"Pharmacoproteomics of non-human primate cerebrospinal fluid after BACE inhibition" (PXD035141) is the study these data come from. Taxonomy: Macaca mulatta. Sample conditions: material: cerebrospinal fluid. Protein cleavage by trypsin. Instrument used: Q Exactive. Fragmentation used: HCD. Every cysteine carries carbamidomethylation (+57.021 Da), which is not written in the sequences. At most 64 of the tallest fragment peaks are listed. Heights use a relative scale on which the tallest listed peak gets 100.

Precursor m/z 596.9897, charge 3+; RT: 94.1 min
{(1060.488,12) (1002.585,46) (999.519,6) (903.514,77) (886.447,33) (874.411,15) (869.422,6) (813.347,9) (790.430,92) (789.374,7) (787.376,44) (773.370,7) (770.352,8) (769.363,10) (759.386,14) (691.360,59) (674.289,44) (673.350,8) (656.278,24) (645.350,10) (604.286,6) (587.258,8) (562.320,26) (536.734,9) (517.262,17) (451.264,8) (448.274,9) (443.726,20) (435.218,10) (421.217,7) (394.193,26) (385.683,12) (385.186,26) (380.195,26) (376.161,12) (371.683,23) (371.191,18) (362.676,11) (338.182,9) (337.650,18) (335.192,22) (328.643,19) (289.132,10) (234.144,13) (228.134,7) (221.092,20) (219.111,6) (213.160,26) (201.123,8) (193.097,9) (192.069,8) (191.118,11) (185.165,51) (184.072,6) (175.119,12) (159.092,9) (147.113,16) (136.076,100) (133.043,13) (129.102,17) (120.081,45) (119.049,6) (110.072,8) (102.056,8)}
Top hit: CKSPNSIVIVENLTSK (very strong)
PTMs: only the fixed ones
Chemical formula: C76H133N21O26S
Monoisotopic mass: 1787.9451 Da
Precursor error: +1.2 ppm
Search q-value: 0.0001
Neutral mass: 1787.947 Da
Order taken from the database: C1-K2, P4-N5
Assignments:
102.06 → Imm-E
129.10 → y1-18
133.04 → a1
147.11 → y1
159.09 → y3-18(2+)
185.17 → IV-28 internal
201.12 → SI internal
213.16 → IV internal
228.13 → NL internal
234.14 → y2
289.13 → b2
328.64 → b6-18(2+)
335.19 → y3
337.65 → b6(2+)
376.16 → b3
385.19 → b7-18(2+)
385.68 → b7-17(2+)
394.19 → b7(2+)
435.22 → b8-17(2+)
443.73 → b8(2+)
448.27 → y4
562.32 → y5
587.26 → b5
656.28 → b6-18
673.35 → y6-18
674.29 → b6
691.36 → y6
759.39 → a7
769.36 → b7-18
770.35 → b7-17
787.38 → b7
790.43 → y7
869.42 → b8-17
886.45 → b8
903.51 → y8
999.52 → b9
1002.59 → y9